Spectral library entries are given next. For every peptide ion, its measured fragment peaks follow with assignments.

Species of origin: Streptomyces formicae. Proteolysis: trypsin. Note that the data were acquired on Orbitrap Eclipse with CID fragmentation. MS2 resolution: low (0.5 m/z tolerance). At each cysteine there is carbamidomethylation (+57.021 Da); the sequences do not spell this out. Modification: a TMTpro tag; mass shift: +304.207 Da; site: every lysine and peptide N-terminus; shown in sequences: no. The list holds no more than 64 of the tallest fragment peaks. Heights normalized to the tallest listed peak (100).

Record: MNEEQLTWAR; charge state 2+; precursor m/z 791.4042
436.29 3 b1
439.29 3
451.31 6
508.36 5
617.46 2
645.99 4
646.38 10 y5
659.68 3
676.23 2
679.36 3 b3
695.80 15
696.36 8
697.05 2
714.40 15
717.83 18
730.37 8
730.94 32
737.81 13
738.34 7
738.92 34
747.41 10
750.60 9
751.04 7
756.51 100
757.07 7
765.17 8
769.34 10
769.97 8
770.52 8
773.44 27
774.34 7
777.27 12
782.50 44 p-H2O²⁺
808.24 3 b4
826.38 2
877.51 4
878.33 3
885.81 3
903.40 5 y7
918.38 3 b5-H2O
930.26 3
936.45 3 b5
948.41 2
952.43 3
977.52 2
978.57 3
1032.58 3
1049.57 3 b6
1146.51 6 y9
1150.50 5 b7
1277.68 2
1350.60 3
1352.68 5
1390.65 3 b9-NH3
1407.69 4 b9
1421.71 23
1422.67 9
1423.73 9
1424.72 14
1425.63 10
1426.66 11
1427.67 7
1450.68 2
1553.62 2
Confidence: firm, 99%

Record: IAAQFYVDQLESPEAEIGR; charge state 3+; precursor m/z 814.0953
345.24 7 y3
418.28 9 b1
451.29 6
474.27 7 y4
499.79 16 b6²⁺
500.25 10
548.32 5
549.31 23 b7²⁺
549.78 14
552.41 12
553.38 23
554.39 20
666.47 6
667.42 9
670.94 13 b9²⁺
671.35 12
671.84 8
688.44 11 b4
692.56 6
693.52 22
727.41 45 b10²⁺
728.01 100
728.75 7
740.89 8
753.84 9
754.39 6 y7-NH3
768.51 7
769.84 7
770.40 7
771.38 42 y7
772.40 21 y7 isotope
779.37 61
779.74 57
787.87 24
788.33 63
791.91 14 b11²⁺
792.45 27
793.06 8
796.40 35
796.87 8
802.57 11
803.00 7
835.60 31 b12²⁺
836.48 8
858.42 38 y8
859.45 28
970.48 6
987.50 41 y9
988.51 28 y9 isotope
998.59 13 b6
999.52 7 b6 isotope
1049.08 9
1096.49 7
1097.60 18 b7
1098.64 14 b7 isotope
1100.53 10 y10
1101.54 8 y10 isotope
1105.07 6
1105.57 31 b17²⁺
1106.09 13
1212.59 8 b8
1344.66 7
1669.84 5 b12
1670.90 6 b12 isotope
Confidence: firm, 99%

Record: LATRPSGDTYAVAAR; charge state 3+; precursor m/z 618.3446
228.09 7 y2-H2O
373.72 20 b4²⁺
418.34 24 b1
451.35 7
489.33 32 b2
498.09 24
525.95 9
551.81 56 b8²⁺
552.32 26
554.25 10 y11²⁺
557.95 10
561.57 12
565.81 31
574.22 28
574.63 24
577.61 8
583.17 51
583.78 23
587.59 11
588.14 8
590.39 38 b3
592.24 37
596.16 18
596.71 8
597.21 9
597.99 11
600.40 86
601.33 43
602.35 12
602.99 11
603.66 22
604.13 9
606.37 12
609.28 52
609.84 32
612.39 22 p-H2O³⁺
718.32 7 y14²⁺
719.35 15 b11²⁺
719.85 10
729.44 7 b4-NH3
751.35 42 y7
752.40 17 y7 isotope
768.88 14 b12²⁺
769.41 13
804.43 20 b13²⁺
805.01 11
812.36 9
812.85 8
839.92 20 b14²⁺
840.56 21
846.42 17
846.91 45
847.41 43
847.91 31
848.43 54
848.88 55
849.40 100
850.06 77
861.86 7
862.95 7
863.49 8
984.40 6
1107.55 18 y11
1108.56 11 y11 isotope
Confidence: firm, 99%

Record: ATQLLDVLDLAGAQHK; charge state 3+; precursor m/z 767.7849
294.65 15 y2²⁺
350.31 20
359.67 17 b4²⁺
376.23 15 b1
416.27 31
422.70 28 y5²⁺
423.19 15
451.29 74 y1
458.22 18 y6²⁺
473.73 31
474.27 28
514.78 40 y7²⁺
515.32 28
523.32 72
523.83 67
580.04 46 b8²⁺
588.35 100 y2
589.35 33 y2 isotope
605.28 36 b3
606.31 14 b3 isotope
637.87 14 b9²⁺
678.91 16
693.80 19
694.33 25 b10²⁺
698.38 15 y3-H2O
699.37 30 y3-NH3
707.36 35
716.39 31 y3
717.41 17 y3 isotope
718.38 33 b4
719.39 19 b4 isotope
729.43 14
729.89 27 b11²⁺
733.01 15
750.16 18
752.94 18
831.50 29 b5
832.51 19 b5 isotope
844.49 76 y5
845.48 45 y5 isotope
915.47 41 y6
916.50 25 y6 isotope
917.39 14
926.45 44 b15²⁺
926.97 19
946.51 59 b6
947.55 45 b6 isotope
964.01 16 y15²⁺
1028.56 19 y7
1045.53 22 b7
1046.60 25
1071.03 33
1071.54 68
1072.05 37
1072.55 31
1073.04 68
1073.53 68
1074.02 81
1074.53 74
1075.05 18
1158.64 17 b8
1273.70 33 b9
1274.64 41
1458.88 27
Confidence: firm, 99%

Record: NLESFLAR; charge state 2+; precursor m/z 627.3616
230.12 5
419.21 16 b1
439.25 12
451.31 21
504.83 7
508.33 14
532.40 12 b2
541.23 6
553.79 11
564.31 5
566.87 27
567.72 5
574.81 9
578.26 6
581.91 5
583.27 5
583.91 10
592.62 13
593.36 54 y5
594.27 14 y5 isotope
600.76 7
601.29 19
606.22 14
606.90 10
609.37 17
612.20 5
613.40 6
615.42 9
618.31 42
618.82 42 p-H2O²⁺
661.38 54 b3
667.26 7
715.28 6
722.43 9 y6
730.38 15 b4-H2O
748.38 17 b4
818.95 5
835.53 18 y7
836.43 8 y7 isotope
863.07 6
877.45 6 b5-H2O
891.38 5
895.50 31 b5
949.49 5
980.55 7 a6
1008.59 28 b6
1024.52 23
1079.63 37 b7
1080.55 7 b7 isotope
1081.59 6
1092.61 17
1093.61 79
1094.55 27
1095.62 33
1096.20 5
1096.61 82
1097.58 79
1098.22 6
1098.62 100
1099.60 61
1100.56 8
1122.63 6
1124.55 6
1127.62 5
Confidence: firm, 99%